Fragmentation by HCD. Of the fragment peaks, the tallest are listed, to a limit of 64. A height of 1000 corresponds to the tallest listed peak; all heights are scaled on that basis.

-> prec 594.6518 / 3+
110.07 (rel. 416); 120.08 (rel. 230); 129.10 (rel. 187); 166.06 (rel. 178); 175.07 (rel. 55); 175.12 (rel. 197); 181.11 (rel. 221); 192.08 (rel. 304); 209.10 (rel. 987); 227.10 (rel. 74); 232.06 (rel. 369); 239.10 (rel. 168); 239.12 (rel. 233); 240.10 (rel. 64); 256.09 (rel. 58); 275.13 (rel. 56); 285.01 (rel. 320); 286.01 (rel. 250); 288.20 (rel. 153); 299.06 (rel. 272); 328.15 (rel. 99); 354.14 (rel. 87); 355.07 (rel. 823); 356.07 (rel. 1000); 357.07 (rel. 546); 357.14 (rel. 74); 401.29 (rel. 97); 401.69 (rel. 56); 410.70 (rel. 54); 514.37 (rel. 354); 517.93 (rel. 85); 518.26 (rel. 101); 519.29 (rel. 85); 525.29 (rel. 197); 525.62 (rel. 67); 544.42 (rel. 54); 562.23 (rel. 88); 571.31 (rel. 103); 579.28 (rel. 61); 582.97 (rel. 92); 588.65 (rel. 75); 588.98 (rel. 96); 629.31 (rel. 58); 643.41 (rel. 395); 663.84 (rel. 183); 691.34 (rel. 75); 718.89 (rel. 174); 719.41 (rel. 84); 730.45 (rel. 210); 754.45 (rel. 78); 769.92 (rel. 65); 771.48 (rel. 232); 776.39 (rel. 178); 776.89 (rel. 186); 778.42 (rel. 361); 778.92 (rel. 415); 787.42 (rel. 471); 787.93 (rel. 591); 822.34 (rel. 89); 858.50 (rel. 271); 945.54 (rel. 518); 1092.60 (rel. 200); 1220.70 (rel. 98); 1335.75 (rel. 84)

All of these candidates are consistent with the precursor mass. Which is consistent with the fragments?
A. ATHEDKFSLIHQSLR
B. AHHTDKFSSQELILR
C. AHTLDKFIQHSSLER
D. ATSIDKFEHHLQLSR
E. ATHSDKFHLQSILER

Candidate B, AHHTDKFSSQELILR. Totals of matched b and y ions: 2 for A, 15 for B, 3 for C, 1 for D and 2 for E.

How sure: 99%
Peak assignments:
y1: 175.12
y2: 288.20
y3: 401.29
y4: 514.37
y5: 643.41
y6: 771.48
y7: 858.50
y8: 945.54
y9: 1092.60
y10: 1220.70
y11: 1335.75
y12++: 718.89
y13++: 787.42
b2: 209.10
b5: 562.23
y6-NH3: 754.45
y13-H2O++: 778.42
y13-NH3++: 778.92
b3-H2O: 328.15
a2: 181.11
precursor-H2O+++: 588.65
precursor-NH3+++: 588.98
internal SS: 175.07
internal HT: 239.12
internal HH: 275.13
internal HTD: 354.14
immonium H: 110.07
immonium F: 120.08
y13++ M+1: 787.93